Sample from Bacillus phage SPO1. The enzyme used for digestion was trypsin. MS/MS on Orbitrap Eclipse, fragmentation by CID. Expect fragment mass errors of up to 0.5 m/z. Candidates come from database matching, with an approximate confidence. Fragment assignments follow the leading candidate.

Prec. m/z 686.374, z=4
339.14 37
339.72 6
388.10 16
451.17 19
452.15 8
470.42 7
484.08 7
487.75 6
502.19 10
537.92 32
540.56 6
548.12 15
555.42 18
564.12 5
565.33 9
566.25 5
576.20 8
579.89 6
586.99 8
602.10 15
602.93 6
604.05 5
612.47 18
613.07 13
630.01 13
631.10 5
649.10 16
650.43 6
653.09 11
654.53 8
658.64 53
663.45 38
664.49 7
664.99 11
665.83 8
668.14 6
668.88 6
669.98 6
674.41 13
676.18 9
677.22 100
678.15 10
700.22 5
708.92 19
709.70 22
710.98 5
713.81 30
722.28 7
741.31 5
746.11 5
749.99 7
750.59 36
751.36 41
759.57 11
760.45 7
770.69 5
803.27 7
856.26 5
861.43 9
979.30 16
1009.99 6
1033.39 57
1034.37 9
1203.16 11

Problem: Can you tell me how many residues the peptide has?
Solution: Length: 16 residues.

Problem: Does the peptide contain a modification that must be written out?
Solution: Yes. Modification list: a TMTpro tag on the N-terminus, oxidation on M1, a TMTpro tag on K13 and a TMTpro tag on K16.

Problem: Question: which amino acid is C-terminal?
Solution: K (lysine).

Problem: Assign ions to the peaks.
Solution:
| m/z | ion |
|---|---|
| 677.22 | y3 |
| 1033.39 | b13 2+ |
| 658.64 | b9 2+ |
| 663.45 | y6 2+ |
| 339.14 | y3 2+ |
| 750.59 | b11-H2O 2+ |
| 713.81 | y7 2+ |
| 709.70 | b10 2+ |
| 451.17 | y1 |
| 555.42 | y4 2+ |
| 602.10 | b8 2+ |
| 613.07 | y5 2+ |
| 759.57 | b11 2+ |
| 1203.16 | b8 |
| 502.19 | b6 2+ |
| 678.15 | y3 iso1 |
| 861.43 | y10-H2O 2+ |
| 700.22 | b10-H2O 2+ |
| 741.31 | b4 |
| 856.26 | b5 |

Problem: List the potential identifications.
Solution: [+304.2071]-M[+15.9949]TTSDFAEITTDK[+304.2071]PEK[+304.2071]
Estimated confidence: secure, 99%

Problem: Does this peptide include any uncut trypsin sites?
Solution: No site was missed.